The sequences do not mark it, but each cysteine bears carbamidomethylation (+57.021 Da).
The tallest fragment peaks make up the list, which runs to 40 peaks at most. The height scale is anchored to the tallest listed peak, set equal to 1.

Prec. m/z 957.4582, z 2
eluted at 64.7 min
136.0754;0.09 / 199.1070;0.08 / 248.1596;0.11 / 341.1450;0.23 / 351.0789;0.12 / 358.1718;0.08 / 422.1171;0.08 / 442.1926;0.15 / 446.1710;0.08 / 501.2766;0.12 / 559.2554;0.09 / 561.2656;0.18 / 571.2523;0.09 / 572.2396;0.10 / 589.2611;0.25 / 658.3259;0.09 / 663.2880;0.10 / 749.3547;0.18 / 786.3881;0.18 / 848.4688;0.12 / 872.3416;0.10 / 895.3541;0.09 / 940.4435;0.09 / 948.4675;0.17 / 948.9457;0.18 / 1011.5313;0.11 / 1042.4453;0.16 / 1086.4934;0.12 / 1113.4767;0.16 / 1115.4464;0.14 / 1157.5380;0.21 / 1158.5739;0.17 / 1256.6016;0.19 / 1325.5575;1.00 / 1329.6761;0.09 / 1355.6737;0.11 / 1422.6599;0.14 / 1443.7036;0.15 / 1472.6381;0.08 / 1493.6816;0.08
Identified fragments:
y4	501.28
y7	786.39
y10	1086.49
y11	1157.54
y12	1256.60
y13	1355.67
b4	446.17
b5	559.26
b6	658.33
b15-NH3	1493.68
precursor-H2O^2	948.47
precursor-NH3^2	948.95
Ranking:
  DGCILVVAANDGPMPQTR: 90%
PTMs: only the fixed ones; Chemical formula: C79H132N24O27S2; Theoretical neutral mass: 1912.9135 Da; Error: -6.1 ppm; Backbone bonds with an ion: 7 of 17; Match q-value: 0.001; Protein: Elongation factor Tu, mitochondrial (TUFM, P49411); Protein positions: 148-165; Cleavage: one end was not made by the enzyme

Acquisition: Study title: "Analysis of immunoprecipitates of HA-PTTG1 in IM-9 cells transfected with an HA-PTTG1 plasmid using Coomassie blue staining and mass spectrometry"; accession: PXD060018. Species: Homo sapiens. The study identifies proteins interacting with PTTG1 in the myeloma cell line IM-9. Protein digestion was performed with trypsin. The measurements used LTQ Orbitrap as the mass spectrometer and HCD for fragmentation.